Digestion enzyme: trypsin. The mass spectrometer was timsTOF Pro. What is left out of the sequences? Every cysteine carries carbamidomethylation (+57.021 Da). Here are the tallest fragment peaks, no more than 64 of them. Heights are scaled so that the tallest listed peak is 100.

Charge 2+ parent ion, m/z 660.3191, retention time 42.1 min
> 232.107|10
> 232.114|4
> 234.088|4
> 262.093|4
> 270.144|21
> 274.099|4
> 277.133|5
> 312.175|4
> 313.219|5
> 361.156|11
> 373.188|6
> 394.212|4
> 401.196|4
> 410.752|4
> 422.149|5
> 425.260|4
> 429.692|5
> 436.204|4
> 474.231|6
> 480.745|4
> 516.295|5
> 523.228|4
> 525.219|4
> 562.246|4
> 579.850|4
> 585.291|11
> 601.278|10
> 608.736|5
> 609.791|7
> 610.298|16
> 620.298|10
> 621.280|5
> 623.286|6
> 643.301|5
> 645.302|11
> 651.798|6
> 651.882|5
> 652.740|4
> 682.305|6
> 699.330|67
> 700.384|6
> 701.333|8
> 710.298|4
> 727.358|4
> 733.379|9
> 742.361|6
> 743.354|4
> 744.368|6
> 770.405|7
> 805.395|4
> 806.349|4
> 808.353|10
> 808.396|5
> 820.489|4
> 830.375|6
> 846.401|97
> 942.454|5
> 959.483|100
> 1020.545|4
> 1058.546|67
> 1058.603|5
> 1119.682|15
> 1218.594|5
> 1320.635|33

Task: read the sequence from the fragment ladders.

Precursor neutral mass is 1318.624 Da (m/z 660.3191, charge state 2+).

y ladder (C-terminus first), start = water + proton (19.018):
y2 312.175: +293.157 = perhaps H + R (order unknown)
y3 425.260: +113.085 = L/I
y4 585.291: +160.031 = C(+57.02)
y5 699.330: +114.039 = N
y6 846.401: +147.071 = F
y7 959.483: +113.082 = L/I
y8 1058.546: +99.063 = V
y9 1218.594: +160.048 = C(+57.02)
From: last y ion; to: whole peptide (MH+); difference: 101.04 = T

The b ions, taken from the N-terminus, build up from a proton (1.007):
b? 361.156: +360.149 = a gap of unknown composition
b? 474.231: +113.075 = L/I

Together the steps give TCVLFNCL{293.157}, with each open stretch written as its mass. I and L are not distinguished.

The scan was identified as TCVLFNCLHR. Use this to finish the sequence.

- HR: calculated 293.160, observed 293.157
Total: 1318.627 Da calculated, 1318.624 Da from the precursor.

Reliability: 0.99
Peak labels: y2 = 312.175; y3 = 425.260; y4 = 585.291; y5 = 699.330; y6 = 846.401; y7 = 959.483; y8 = 1058.546; y9 = 1218.594; y9(2+) = 609.791; b3 = 361.156; b4 = 474.231; y5-NH3 = 682.305; y7-NH3 = 942.454; y9-NH3(2+) = 601.278; a2 = 234.088; precursor-NH3(2+) = 651.798; internal CVL = 373.188; internal FNC = 422.149; internal NCLH = 525.219